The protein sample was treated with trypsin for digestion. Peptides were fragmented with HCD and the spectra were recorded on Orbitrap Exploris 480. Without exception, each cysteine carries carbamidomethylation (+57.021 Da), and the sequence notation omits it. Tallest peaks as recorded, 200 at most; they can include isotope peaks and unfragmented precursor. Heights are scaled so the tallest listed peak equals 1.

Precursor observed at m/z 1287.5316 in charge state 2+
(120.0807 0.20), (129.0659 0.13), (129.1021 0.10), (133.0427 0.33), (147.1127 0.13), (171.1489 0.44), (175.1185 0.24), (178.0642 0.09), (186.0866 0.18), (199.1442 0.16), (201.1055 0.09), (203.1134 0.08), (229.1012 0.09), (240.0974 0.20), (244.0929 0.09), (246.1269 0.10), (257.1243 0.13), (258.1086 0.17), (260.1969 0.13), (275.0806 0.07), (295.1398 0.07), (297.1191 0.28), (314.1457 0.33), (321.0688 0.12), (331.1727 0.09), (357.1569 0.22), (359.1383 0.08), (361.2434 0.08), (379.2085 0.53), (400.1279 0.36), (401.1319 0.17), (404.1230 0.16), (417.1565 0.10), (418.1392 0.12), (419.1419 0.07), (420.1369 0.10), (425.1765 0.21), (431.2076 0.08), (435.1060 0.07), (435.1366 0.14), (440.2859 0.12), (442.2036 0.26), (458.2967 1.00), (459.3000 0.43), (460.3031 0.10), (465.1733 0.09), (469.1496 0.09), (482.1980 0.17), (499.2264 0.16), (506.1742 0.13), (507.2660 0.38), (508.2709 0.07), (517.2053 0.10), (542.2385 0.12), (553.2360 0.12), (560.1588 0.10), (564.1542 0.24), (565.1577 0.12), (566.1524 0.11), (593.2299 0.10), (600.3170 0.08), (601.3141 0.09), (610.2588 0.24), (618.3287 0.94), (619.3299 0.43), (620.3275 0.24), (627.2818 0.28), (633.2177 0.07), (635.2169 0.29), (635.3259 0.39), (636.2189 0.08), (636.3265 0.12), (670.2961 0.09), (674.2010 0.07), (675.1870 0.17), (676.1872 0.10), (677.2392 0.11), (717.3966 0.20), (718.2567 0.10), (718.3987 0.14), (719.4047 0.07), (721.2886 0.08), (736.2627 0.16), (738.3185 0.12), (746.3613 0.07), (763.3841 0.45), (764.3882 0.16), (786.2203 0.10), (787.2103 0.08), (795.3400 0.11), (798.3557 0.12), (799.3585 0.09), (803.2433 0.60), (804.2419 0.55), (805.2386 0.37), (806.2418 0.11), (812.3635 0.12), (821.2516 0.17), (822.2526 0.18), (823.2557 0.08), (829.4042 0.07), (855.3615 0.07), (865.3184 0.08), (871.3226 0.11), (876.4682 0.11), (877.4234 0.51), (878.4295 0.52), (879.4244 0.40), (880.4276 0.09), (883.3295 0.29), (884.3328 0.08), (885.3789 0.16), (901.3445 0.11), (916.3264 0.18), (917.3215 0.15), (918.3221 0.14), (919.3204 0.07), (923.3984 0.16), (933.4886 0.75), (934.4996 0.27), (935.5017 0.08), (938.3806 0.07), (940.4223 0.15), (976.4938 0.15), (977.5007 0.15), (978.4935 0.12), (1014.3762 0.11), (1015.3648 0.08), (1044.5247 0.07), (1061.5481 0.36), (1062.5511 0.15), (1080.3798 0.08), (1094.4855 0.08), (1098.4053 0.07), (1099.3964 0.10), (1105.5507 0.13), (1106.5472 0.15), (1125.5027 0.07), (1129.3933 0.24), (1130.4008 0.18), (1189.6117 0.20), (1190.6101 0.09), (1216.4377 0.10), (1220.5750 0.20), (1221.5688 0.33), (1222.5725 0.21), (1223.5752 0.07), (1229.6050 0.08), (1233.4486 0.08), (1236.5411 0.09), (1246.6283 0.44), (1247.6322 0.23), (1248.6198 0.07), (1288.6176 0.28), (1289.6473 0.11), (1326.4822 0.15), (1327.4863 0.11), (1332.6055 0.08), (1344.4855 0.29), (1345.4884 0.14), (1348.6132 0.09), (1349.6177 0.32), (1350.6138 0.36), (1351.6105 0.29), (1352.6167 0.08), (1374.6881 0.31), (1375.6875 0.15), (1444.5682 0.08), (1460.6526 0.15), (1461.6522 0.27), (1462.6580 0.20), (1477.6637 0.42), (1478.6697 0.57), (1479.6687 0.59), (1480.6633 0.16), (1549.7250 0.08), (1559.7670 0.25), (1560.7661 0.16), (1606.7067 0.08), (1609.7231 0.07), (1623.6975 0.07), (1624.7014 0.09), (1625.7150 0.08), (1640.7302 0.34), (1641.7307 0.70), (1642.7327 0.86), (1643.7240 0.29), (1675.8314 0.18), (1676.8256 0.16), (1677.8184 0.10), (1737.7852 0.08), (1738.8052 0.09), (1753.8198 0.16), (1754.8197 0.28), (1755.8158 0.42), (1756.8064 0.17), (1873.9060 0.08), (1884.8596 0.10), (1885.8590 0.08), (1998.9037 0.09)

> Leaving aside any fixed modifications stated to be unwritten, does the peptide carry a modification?
Yep: deamidation on Q12.

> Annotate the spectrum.
* 147.1127 = y1 +K
* 260.1969 = y2 +L
* 361.2434 = y3 +T
* 458.2967 = y4 +P
* 618.3287 = y5 +C
* 717.3966 = y6 +V
* 877.4234 = y7 +C
* 976.4938 = y8 +V
* 1105.5507 = y9 +Q[Deamidated]
* 1220.5750 = y10 +D
* 1349.6177 = y11 +E
* 1477.6637 = y12 +Q
* 1640.7302 = y13 +Y
* 1753.8198 = y14 +L
* 258.1086 = b2 +EQ
* 418.1392 = b3 +C
* 821.2516 = b6 +CNE
* 129.1021 = y1-H2O
* 440.2859 = y4-H2O
* 600.3170 = y5-H2O
* 1460.6526 = y12-NH3
* 1623.6975 = y13-NH3
* 812.3635 = y13-NH3++
* 240.0974 = b2-H2O
* 400.1279 = b3-H2O
* 560.1588 = b4-H2O
* 674.2010 = b5-H2O
* 675.1870 = b5-NH3
* 803.2433 = b6-H2O
* 916.3264 = b7-H2O
* 1080.3798 = b8-NH3
* 357.1569 = internal-VCP
* 359.1383 = internal-CPT
* 404.1230 = internal-CNE
* 420.1369 = internal-CVC
* 517.2053 = internal-CNEL
* 564.1542 = internal-CCNE
* 133.0427 = immonium C(cam)
* 401.1319 = b3-H2O M+1
* 419.1419 = b3 M+1
* 459.3000 = y4 M+1
* 460.3031 = y4 M+2
* 565.1577 = internal-CCNE M+1
* 619.3299 = y5 M+1
* 620.3275 = y5 M+2
* 676.1872 = b5-NH3 M+1
* 718.3987 = y6 M+1
* 719.4047 = y6 M+2
* 804.2419 = b6-H2O M+1
* 805.2386 = b6-H2O M+2
* 806.2418 = b6-H2O M+3
* 822.2526 = b6 M+1
* 823.2557 = b6 M+2
* 878.4295 = y7 M+1
* 917.3215 = b7-H2O M+1
* 918.3221 = b7-H2O M+2
* 919.3204 = b7-H2O M+3
* 977.5007 = y8 M+1
* 1106.5472 = y9 M+1
* 1350.6138 = y11 M+1
* 1351.6105 = y11 M+2
* 1352.6167 = y11 M+3
* 1478.6697 = y12 M+1
* 1479.6687 = y12 M+2
* 1480.6633 = y12 M+3
* 1624.7014 = y13-NH3 M+1
* 1625.7150 = y13-NH3 M+2
* 1754.8197 = y14 M+1
* 1755.8158 = y14 M+2
* 1756.8064 = y14 M+3

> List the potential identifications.
EQCCNELYQEDQ[Deamidated]VCVCPTLK (99%)

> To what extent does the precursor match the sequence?
That is an error of -2.2 ppm, since the calculated m/z is 1287.5344.

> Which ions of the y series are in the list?
y1, y2, y3, y4, y5, y6, y7, y8, y9, y10, y11, y12, y13 and y14.

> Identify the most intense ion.
Peak m/z 458.2967 -> y4: the last 4 residues (PTLK), charge 1+.

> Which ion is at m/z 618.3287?
You are looking at y5 at m/z 618.3287, which corresponds to the last 5 residues (CPTLK), charge 1+.